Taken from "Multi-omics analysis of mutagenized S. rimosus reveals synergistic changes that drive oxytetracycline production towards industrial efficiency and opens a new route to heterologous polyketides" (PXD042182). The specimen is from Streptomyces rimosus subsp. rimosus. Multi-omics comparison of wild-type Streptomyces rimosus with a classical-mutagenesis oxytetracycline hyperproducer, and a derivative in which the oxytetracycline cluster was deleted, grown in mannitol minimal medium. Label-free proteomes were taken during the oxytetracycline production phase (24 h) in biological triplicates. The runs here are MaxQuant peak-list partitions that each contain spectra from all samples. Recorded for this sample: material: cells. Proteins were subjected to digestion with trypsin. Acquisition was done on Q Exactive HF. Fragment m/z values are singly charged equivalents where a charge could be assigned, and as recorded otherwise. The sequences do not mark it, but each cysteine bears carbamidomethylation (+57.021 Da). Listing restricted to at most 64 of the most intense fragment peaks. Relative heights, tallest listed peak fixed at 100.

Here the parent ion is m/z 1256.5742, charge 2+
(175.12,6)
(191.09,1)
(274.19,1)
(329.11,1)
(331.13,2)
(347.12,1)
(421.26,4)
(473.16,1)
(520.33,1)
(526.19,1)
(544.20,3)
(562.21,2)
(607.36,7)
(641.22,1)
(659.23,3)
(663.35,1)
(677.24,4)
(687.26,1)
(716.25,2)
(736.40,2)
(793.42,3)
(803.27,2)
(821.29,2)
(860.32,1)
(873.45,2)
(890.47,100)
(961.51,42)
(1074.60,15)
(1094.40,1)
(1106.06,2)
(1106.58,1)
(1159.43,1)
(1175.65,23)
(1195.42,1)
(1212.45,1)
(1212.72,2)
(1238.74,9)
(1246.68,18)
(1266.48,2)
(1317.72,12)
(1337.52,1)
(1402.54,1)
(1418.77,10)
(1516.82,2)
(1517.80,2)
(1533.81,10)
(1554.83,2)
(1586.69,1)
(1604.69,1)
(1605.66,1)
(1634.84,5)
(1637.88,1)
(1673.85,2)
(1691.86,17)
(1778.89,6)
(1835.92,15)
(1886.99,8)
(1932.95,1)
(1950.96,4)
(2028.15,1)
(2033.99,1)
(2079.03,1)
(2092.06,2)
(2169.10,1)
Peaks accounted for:
ion	m/z
y2	274.19
b4-H2O	329.11
int DSGA	331.13
b4	347.12
y3	421.26
b6-H2O	473.16
y4	520.33
b7-H2O	544.20
b7	562.21
y5	607.36
b8-H2O	659.23
b8	677.24
b9-H2O	716.25
y6	736.40
y7	793.42
b10-H2O	803.27
b10	821.29
b11-H2O	860.32
y8-NH3	873.45
y8	890.47
y9	961.51
y10	1074.60
b13	1094.40
y11	1175.65
b14	1195.42
y12	1246.68
b15	1266.48
y13	1317.72
b16	1337.52
y14	1418.77
y15	1533.81
b19-H2O	1604.69
y16	1634.84
y17-H2O	1673.85
y17	1691.86
y18	1778.89
y19	1835.92
y20-H2O	1932.95
y20	1950.96
y22	2079.03
Best hit: SGSDSGADGSGTDTAATLAPGESVFVR (99%)
Modified residues: none
Monoisotopic mass: 2511.1361 Da
Precursor mass error: -0.9 ppm
Backbone bonds with an ion: 21 of 26
Source protein: mannose-6-phosphate isomerase (manA, A0ABY3Z648)
Observed mass: 2511.134 Da
Order not fixed by the main ion series: S1-D4, G6-A7, V26-R27